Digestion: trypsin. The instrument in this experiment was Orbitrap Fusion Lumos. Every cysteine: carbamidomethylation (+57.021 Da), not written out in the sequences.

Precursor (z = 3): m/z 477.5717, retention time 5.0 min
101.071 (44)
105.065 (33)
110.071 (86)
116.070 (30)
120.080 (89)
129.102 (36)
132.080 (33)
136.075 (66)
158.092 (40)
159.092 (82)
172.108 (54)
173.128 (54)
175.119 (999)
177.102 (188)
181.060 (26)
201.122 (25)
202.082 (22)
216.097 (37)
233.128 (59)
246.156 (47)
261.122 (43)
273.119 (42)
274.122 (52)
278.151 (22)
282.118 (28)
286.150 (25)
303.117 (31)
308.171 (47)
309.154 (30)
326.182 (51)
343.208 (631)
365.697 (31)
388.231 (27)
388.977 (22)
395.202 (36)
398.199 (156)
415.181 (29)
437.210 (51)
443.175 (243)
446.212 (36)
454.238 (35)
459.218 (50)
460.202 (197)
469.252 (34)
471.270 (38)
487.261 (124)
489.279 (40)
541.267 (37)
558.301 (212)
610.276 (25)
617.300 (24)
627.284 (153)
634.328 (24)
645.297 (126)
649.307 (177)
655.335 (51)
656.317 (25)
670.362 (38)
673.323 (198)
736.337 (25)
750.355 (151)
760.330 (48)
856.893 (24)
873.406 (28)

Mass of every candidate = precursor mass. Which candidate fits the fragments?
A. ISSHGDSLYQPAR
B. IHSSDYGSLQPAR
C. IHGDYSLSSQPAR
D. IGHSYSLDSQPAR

The peptide is IGHSYSLDSQPAR (D).

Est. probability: 99%
What each peak is:
mz,ion
175.119,y1
343.208,y3
558.301,y5
673.323,y6
627.284,b6-H2O
645.297,b6
110.071,H immonium
136.075,Y immonium
172.108,y3(2+)
173.128,internal-SL-CO
437.210,b8(2+)
326.182,y3-NH3
246.156,y2
308.171,b3
101.071,Q immonium
158.092,y1-NH3
471.270,y4
541.267,y5-NH3
216.097,internal-SQ
395.202,b4
454.238,y4-NH3
873.406,b8
282.118,internal-GHS
201.122,internal-SL
617.300,a6